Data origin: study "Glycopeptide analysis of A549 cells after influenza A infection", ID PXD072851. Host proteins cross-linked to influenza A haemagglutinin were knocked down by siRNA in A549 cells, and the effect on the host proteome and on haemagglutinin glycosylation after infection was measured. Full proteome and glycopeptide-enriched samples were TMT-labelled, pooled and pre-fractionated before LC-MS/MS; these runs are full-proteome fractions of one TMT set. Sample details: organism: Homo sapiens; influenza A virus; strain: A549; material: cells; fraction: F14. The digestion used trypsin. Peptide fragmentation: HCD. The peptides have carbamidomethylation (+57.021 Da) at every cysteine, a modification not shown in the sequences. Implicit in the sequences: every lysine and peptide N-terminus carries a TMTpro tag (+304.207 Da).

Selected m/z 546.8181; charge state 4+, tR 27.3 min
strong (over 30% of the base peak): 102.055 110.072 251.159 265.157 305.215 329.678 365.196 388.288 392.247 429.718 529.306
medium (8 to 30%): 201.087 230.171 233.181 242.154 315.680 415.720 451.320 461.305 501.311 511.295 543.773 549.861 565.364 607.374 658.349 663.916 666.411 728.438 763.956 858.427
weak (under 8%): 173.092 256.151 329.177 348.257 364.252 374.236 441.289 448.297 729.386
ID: SHEAELDKTNK
Match confidence: 0.99
Could also be: none
Modifications: only the fixed ones; Elemental formula: C76[13C]21H161N19[15N]6O30; Calculated monoisotopic mass: 2183.2368 Da; Mass error: +3.0 ppm; Share of listed intensity explained: 76%; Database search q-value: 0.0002; Species: Homo sapiens; Precursor neutral mass: 2183.243 Da
Matched peaks:
Imm-E	102.06
Imm-H	110.07
internal-EA-28	173.09
internal-EA	201.09
b2-18^2	256.15
b2^2	265.16
intact tag	305.22
b3^2	329.68
a1	364.25
b4^2	365.20
b1	392.25
b5^2	429.72
y1	451.32
a2	501.31
b2-18	511.30
b2	529.31
b7^2	543.77
y4^2	549.86
y2	565.36
y5^2	607.37
b3	658.35
y6^2	663.92
y3	666.41
y7^2	728.44
b4	729.39
y8^2	763.96
b5	858.43